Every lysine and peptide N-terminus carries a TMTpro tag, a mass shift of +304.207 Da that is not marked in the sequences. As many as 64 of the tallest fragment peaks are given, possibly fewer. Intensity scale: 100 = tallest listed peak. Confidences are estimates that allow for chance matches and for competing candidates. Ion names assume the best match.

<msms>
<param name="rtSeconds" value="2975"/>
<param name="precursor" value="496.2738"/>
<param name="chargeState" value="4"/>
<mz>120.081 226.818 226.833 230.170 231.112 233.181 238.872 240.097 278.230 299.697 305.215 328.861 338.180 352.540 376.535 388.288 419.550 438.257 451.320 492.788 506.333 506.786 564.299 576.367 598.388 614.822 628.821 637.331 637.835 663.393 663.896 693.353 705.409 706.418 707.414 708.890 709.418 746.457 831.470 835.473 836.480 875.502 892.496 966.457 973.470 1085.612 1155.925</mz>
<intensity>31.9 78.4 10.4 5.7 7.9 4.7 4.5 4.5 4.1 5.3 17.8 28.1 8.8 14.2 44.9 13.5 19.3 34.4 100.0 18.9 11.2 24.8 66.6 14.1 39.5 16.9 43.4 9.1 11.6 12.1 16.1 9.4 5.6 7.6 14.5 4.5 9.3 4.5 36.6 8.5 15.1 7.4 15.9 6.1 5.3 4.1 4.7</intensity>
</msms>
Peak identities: 120.081 [immonium F]; 299.697 [y2^2]; 305.215 [intact tag]; 376.535 [b6^3]; 419.550 [b7^3]; 438.257 [b4^2]; 451.320 [y1]; 506.786 [b5^2]; 564.299 [b6^2]; 598.388 [y2]; 628.821 [b7^2]; 709.418 [y3-17]; 746.457 [b3]; 875.502 [b4]
Candidates: {"RVWEHDEQFK": 0.99}
Mods: only the fixed ones
Chemical formula: C78[13C]14H138N20[15N]4O24
Share of listed intensity explained: 51%
Organism: Bdellovibrio bacteriovorus
Order taken from the database: R1-W3

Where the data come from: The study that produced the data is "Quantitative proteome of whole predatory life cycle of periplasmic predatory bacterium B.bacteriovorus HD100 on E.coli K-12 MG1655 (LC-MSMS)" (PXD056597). Source organism: Bdellovibrio bacteriovorus HD100. Conditions of this sample: strain: HD100 and K-12 MG1655; material: cell pellet; genotype: wild type; medium: Ca/HEPES buffer. Digestion: trypsin. Tandem mass spectra were obtained on Orbitrap Fusion Lumos.